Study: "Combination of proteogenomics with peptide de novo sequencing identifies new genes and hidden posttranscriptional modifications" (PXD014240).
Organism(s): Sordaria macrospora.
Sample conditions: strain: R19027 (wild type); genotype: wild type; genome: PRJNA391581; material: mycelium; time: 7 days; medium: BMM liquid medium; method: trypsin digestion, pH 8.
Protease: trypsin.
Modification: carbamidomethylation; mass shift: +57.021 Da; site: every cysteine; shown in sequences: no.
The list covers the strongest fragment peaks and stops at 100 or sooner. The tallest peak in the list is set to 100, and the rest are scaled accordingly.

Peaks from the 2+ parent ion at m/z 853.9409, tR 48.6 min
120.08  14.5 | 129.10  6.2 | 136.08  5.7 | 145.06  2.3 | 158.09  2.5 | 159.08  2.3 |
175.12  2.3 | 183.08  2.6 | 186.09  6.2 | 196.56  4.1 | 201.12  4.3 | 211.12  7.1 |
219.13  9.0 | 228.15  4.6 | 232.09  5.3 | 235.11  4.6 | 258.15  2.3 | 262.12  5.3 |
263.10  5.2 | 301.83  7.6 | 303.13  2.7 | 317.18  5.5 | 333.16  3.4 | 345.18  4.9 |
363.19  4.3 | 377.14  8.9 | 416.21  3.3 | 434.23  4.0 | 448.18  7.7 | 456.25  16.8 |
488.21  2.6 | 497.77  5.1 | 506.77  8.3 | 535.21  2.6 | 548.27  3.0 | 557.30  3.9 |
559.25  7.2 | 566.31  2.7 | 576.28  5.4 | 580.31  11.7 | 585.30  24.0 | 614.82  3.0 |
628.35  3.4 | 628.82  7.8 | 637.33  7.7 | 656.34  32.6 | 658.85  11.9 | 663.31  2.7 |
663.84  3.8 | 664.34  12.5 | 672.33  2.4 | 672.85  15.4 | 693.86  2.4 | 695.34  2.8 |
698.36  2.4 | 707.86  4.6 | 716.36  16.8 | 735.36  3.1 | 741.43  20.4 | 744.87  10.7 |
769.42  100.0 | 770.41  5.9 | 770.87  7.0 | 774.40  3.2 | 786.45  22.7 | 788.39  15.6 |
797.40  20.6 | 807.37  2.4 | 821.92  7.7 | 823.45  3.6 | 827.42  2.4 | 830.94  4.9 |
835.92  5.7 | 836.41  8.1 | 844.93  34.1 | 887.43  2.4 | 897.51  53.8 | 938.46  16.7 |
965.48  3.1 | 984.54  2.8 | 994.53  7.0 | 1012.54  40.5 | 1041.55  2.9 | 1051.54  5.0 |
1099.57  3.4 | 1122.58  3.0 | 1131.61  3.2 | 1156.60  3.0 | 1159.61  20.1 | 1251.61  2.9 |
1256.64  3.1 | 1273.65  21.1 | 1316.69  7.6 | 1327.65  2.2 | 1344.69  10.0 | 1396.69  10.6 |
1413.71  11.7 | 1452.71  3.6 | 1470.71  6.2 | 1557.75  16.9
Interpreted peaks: 219.13 -> y2 +SL | 363.19 -> y4 +SG | 434.23 -> y5 +A | 548.27 -> y6 +N | 695.34 -> y7 +F | 938.46 -> y9 +KD | 1051.54 -> y10 +L | 1122.58 -> y11 +A | 1251.61 -> y12 +E | 228.15 -> b2 +AR | 456.25 -> b4 +VE | 585.30 -> b5 +E | 656.34 -> b6 +A | 769.42 -> b7 +L | 897.51 -> b8 +K | 1012.54 -> b9 +D | 506.77 -> b9(2+) | 1159.61 -> b10 +F | 580.31 -> b10(2+) | 1273.65 -> b11 +N | 637.33 -> b11(2+) | 1344.69 -> b12 +A | 672.85 -> b12(2+) | 716.36 -> b13(2+) +S | 744.87 -> b14(2+) +G | 788.39 -> b15(2+) +S | 201.12 -> y2-18 | 258.15 -> y3-18 | 345.18 -> y4-18 | 416.21 -> y5-18 | 211.12 -> b2-17 | 994.53 -> b9-18 | 497.77 -> b9-18(2+) | 1256.64 -> b11-17 | 628.82 -> b11-17(2+) | 1327.65 -> b12-17 | 663.84 -> b12-18(2+) | 664.34 -> b12-17(2+) | 1413.71 -> b13-18 | 707.86 -> b13-17(2+) | 1470.71 -> b14-18 | 1557.75 -> b15-18 | 557.30 -> a5 | 741.43 -> a7 | 1131.61 -> a10 | 1316.69 -> a12 | 844.93 -> p-18(2+) | 145.06 -> int. SG | 158.09 -> int. NA-28 | 159.08 -> int. AS | 186.09 -> int. NA | 232.09 -> int. SGS | 235.11 -> int. DF-28 | 262.12 -> int. FN | 263.10 -> int. DF | 303.13 -> int. ASGS | 333.16 -> int. FNA | 377.14 -> int. DFN | 120.08 -> immonium F
Proposed peptide: ARVEEALKDFNASGSL
How sure: firm, 99%
PTMs: none | Formula: C73H119N21O26 | Theoretical neutral mass: 1705.8635 Da | Intensity explained: 76% | Bonds covered: 13 of 15 | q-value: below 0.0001 | Residues whose order the peaks leave open: A1-R2, V3-E4